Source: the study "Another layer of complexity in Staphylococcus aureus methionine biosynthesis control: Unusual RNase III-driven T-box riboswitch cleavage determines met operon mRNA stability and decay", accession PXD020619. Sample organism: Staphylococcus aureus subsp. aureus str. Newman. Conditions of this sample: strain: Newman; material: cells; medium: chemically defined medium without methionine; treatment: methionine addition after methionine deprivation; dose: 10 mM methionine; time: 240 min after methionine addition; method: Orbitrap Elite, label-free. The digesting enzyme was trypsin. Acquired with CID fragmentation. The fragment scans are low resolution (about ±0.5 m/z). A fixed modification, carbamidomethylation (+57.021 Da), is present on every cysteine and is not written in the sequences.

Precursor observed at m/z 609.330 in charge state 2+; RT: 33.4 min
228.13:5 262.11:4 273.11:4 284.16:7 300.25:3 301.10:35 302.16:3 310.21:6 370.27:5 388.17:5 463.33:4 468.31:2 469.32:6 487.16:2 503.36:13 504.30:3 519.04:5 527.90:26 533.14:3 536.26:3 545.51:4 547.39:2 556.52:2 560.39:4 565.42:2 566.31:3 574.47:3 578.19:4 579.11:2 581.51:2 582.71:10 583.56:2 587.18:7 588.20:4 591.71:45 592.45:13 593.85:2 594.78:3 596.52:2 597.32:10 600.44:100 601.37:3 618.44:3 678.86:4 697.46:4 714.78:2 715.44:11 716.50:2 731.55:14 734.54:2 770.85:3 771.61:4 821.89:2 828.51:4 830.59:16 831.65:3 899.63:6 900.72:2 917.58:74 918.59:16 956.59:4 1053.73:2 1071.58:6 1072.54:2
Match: YHSVLDLKDK (0.99)
Mods: none; Formula: C55H88N14O17; Calculated mass: 1216.6452 Da; Matched intensity: 48%; Backbone bonds with an ion: 9 of 9
Identified fragments: y8 = 917.58; b2 = 301.10; y9^2+ = 527.90; y8 M+1 = 918.59; y7 = 830.59; y6 = 731.55; y4 = 503.36; b6 = 715.44; y8-H2O = 899.63; b4-H2O = 469.32; b9 = 1071.58; b3-H2O = 370.27; b3 = 388.17; a2 = 273.11; b7 = 828.51; b8 = 956.59; b6-H2O = 697.46; y2 = 262.11; y5 = 618.44; y7 M+1 = 831.65; y4 M+1 = 504.30; b4 = 487.16; b9 M+1 = 1072.54; b6 M+1 = 716.50; y8-H2O M+1 = 900.72